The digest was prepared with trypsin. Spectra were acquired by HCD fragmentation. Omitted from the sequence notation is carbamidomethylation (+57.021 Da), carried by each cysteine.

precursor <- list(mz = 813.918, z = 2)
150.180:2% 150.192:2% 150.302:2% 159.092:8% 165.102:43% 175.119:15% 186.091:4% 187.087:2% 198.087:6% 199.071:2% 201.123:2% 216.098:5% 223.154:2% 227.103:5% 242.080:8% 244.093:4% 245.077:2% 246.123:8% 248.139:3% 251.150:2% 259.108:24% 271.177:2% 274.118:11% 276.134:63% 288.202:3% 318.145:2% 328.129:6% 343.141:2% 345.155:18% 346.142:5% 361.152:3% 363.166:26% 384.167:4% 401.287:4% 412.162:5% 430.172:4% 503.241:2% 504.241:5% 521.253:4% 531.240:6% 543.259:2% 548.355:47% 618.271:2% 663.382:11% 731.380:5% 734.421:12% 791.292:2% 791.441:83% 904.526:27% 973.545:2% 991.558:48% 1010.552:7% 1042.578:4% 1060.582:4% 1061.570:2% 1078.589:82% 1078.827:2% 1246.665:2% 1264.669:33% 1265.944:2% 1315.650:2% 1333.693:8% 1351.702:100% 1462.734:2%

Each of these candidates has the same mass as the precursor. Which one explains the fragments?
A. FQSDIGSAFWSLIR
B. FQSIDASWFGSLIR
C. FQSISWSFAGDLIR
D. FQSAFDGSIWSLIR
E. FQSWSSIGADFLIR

E, which is FQSWSSIGADFLIR. Matched b and y ion counts: 7 for A, 7 for B, 8 for C, 7 for D and 14 for E.

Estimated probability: 99%
Labelled peaks:
- 159.092: W immonium
- 175.119: y1
- 198.087: internal-QS-H2O
- 201.123: internal-SI
- 216.098: internal-QS
- 244.093: internal-GAD
- 246.123: internal-SW-CO
- 248.139: a2
- 259.108: b2-NH3
- 271.177: y2-NH3
- 274.118: internal-SW
- 276.134: b2
- 288.202: y2
- 343.141: internal-SWS-H2O
- 345.155: b3-H2O
- 346.142: b3-NH3
- 361.152: internal-SWS
- 363.166: b3
- 401.287: y3
- 531.240: b4-H2O
- 548.355: y4
- 618.271: b5-H2O
- 663.382: y5
- 731.380: y13-H2O++
- 734.421: y6
- 791.441: y7
- 904.526: y8
- 973.545: y9-H2O
- 991.558: y9
- 1060.582: y10-H2O
- 1061.570: y10-NH3
- 1078.589: y10
- 1246.665: y11-H2O
- 1264.669: y11
- 1333.693: y12-H2O
- 1351.702: y12
- 1462.734: y13-NH3